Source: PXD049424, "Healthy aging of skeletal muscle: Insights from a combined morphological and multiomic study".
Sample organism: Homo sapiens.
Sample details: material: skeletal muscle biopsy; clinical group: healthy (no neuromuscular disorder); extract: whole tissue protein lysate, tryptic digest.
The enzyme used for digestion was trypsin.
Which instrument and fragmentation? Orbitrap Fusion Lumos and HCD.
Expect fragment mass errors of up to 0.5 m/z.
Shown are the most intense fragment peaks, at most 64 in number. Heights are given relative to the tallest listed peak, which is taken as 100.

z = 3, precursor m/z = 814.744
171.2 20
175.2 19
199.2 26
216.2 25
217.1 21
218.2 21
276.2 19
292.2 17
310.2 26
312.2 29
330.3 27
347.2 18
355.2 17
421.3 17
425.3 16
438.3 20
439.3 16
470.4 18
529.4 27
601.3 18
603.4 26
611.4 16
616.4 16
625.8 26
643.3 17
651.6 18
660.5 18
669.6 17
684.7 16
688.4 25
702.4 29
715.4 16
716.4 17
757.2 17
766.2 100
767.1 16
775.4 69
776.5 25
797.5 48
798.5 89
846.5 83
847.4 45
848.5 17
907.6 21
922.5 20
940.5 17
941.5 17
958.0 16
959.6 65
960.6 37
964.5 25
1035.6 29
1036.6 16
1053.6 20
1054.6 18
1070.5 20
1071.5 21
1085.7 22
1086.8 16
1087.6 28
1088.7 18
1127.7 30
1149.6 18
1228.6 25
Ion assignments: 310.2 is y2, 438.3 is y3, 601.3 is y4, 688.4 is y5, 775.4 is y6, 846.5 is y7, 959.6 is y8, 1087.6 is y9, 330.3 is b3, 940.5 is b8, 1053.6 is b9, 292.2 is y2-H2O, 1070.5 is y9-NH3, 199.2 is b2-H2O, 312.2 is b3-H2O, 425.3 is b4-H2O, 922.5 is b8-H2O, 1035.6 is b9-H2O, 1149.6 is b10-H2O, 669.6 is b12-H2O 2+, 421.3 is y3-NH3 or b7 2+, 776.5 is y6 isotope, 847.4 is y7 isotope, 960.6 is y8 isotope, 1036.6 is b9-H2O isotope, 1088.7 is y9 isotope
Sequence: ESLIM(ox)NHVLNTSQLASSYQYK (prob. 90%)
Intensity explained: 44%
Cleavages seen: 11 of 20
Precursor neutral mass: 2441.210 Da